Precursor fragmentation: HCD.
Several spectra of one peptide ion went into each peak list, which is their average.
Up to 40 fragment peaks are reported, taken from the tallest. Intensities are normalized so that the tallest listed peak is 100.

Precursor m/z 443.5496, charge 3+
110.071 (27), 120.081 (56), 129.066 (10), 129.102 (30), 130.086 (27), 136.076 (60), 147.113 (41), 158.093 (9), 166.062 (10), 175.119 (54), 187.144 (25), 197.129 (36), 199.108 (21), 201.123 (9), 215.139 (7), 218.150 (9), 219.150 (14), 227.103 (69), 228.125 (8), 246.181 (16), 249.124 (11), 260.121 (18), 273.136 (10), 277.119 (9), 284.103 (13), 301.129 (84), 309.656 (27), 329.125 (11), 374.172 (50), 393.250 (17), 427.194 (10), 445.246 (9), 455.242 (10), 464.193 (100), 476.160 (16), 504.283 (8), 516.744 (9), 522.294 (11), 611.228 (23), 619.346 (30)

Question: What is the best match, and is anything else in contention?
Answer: YHYM(ox)VPEFVK, 99%

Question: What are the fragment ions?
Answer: Imm-H at 110.071, Imm-F at 120.081, y(1)-H2O at 129.102, y(1)-NH3 at 130.086, Imm-Y at 136.076, y(1) at 147.113, y(3)++ at 197.129, int. PE-CO at 199.108, int. PE at 227.103, y(2) at 246.181, int. EF-CO at 249.124, a(2) at 273.136, int. EF at 277.119, b(2) at 301.129, int. PEF at 374.172, y(3) at 393.250, b(3) at 464.193, y(4)-H2O at 504.283, y(4) at 522.294, b(4) at 611.228, y(5) at 619.346

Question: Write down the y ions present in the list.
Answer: y1, y2, y3, y4 and y5.

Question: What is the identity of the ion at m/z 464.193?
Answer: Identity of m/z 464.193: b(3) - the first 3 residues (YHY), charge 1+.

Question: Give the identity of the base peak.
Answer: At m/z 464.193: b(3), corresponding to the first 3 residues (YHY), charge 1+.